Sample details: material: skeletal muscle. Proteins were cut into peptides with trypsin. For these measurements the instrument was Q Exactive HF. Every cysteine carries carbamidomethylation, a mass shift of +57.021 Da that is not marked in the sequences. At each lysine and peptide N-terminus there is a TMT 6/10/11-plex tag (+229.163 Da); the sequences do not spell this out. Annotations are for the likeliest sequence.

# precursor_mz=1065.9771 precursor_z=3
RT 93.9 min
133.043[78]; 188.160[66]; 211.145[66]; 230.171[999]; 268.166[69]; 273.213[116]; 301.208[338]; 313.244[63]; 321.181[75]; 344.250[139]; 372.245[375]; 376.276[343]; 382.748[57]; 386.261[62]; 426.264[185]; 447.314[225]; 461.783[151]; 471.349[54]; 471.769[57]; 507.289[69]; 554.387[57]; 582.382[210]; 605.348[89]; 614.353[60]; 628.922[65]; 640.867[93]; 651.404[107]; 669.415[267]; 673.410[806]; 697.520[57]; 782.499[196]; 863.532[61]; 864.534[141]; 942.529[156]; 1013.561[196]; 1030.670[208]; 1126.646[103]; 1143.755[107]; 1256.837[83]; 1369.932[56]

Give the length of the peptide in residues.
Length: 24 residues.

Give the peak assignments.
y1 +K 376.276; y2 +A 447.314; y4 +PE 673.410; y5 +K 1030.670; y6 +L 1143.755; y7 +L 1256.837; y7^2+ 628.922; y8 +L 1369.932; b1 +A 301.208; b2 +A 372.245; b4 +PL 582.382; b5 +S 669.415; b6 +L 782.499; b7 +C 942.529; b8 +A 1013.561; b9 +L 1126.646; b5-H2O 651.404; a1 273.213; a2 344.250; a4 554.387; internal PL 211.145; internal LK 471.349; internal LLLK 697.520; Imm-C(cam) 133.043; tag ion 230.171

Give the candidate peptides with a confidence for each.
AAPLSLCALTAVDQSVLLLKPEAK
ID confidence: 0.99

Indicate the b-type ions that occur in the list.
b1, b2, b4, b5, b6, b7, b8 and b9.

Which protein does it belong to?
Pregnancy zone protein (Pzp, Q61838), residues 588 to 611.

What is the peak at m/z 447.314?
What appears at m/z 447.314 is y2, namely the last 2 residues (AK), charge 1+.